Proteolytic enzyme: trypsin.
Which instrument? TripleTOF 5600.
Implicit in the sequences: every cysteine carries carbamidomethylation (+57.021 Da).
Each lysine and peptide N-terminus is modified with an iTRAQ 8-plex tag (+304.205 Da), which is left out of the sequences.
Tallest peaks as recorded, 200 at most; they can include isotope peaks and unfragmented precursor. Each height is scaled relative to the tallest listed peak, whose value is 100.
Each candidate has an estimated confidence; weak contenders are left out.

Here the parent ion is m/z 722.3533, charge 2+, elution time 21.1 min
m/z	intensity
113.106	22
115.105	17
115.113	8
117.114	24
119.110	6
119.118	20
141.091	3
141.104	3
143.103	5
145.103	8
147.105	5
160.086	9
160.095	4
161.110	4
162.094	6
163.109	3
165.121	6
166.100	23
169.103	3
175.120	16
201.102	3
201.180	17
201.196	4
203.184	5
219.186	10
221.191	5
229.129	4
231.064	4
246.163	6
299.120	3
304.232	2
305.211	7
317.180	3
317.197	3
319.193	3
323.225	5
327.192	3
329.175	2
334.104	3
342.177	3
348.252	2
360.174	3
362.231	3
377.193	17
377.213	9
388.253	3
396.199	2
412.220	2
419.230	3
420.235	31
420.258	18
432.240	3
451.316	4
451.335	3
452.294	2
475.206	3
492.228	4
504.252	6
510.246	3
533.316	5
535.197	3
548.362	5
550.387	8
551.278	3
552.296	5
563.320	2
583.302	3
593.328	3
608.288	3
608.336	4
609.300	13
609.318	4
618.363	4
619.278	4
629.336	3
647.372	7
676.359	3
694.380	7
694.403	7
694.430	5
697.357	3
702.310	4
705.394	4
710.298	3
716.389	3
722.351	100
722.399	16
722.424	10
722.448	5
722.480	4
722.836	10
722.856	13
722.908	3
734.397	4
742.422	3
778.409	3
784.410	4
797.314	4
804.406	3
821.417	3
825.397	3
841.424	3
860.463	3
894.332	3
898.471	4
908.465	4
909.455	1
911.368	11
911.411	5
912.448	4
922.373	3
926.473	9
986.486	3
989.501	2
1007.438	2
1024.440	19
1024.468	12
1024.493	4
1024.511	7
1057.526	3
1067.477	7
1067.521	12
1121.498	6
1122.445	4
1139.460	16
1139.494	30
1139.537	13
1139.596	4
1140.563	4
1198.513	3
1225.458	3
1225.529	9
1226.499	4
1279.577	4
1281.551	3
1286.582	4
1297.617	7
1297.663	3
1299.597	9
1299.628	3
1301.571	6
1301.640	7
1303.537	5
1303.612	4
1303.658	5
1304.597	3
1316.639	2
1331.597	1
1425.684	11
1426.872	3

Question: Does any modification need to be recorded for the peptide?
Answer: No, none to report.

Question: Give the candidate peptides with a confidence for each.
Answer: DLNSSMDMAR
Estimated confidence: 90%
Other contenders: none close

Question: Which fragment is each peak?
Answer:
y1+ 175.120
y3+ 377.193
y4+ 492.228
y6+ 710.298
y7+ 797.314
y8+ 911.368
y9+ 1024.468
b1+ 420.235
b2+ 533.316
b3+ 647.372
b4+ 734.397
b5+ 821.417
b7+ 1067.477
b8+ 1198.513
y2-NH3+ 229.129
y3-NH3+ 360.174
y4-NH3+ 475.206
y8-NH3+ 894.332
y9-NH3+ 1007.438
b4-H2O+ 716.389
b5-NH3+ 804.406
int(SMD) 334.104
whole tag 305.211
reporter ion 113.106
reporter ion 115.105
reporter ion 115.113
reporter ion 117.114
reporter ion 119.110
reporter ion 119.118